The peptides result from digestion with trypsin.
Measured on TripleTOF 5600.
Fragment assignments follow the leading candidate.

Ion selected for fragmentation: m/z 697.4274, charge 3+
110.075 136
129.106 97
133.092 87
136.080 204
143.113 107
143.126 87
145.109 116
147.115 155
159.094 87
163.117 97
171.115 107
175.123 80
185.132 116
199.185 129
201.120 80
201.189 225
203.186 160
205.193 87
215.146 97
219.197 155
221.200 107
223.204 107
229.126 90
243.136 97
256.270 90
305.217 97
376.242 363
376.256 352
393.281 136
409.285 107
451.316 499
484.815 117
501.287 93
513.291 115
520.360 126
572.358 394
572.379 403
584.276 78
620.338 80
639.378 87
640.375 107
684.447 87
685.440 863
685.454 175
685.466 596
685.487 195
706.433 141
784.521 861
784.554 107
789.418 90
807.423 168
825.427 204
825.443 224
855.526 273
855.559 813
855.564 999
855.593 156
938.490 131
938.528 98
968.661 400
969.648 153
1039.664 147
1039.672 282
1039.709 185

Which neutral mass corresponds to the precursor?
M = (m/z − 1.00728) × 3 = 2089.260 Da.

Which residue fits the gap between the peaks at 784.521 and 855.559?
Here the gap is 71.038, a match for alanine (A) with its residue mass of 71.037.

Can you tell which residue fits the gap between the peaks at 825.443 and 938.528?
Gap 113.085: leucine or isoleucine (L/I), residue mass 113.084.

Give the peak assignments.
y1 +K(+304.21) at 451.316; y3 +GM at 639.378; y5 +EG at 825.443; y6 +I at 938.528; b1 +(+304.21)-A at 376.256; b3 +PV at 572.379; b4 +L at 685.454; b5 +V at 784.521; b6 +A at 855.559; b7 +L at 968.661; b8 +A at 1039.672; y5-H2O at 807.423

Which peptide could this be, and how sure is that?
(+304.21)-APVLVALALIEGGMK(+304.21) - very high, 99%

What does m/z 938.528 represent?
m/z 938.528 = y6; the last 6 residues (IEGGMK), charge 1+.

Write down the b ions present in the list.
b1, b3, b4, b5, b6, b7 and b8.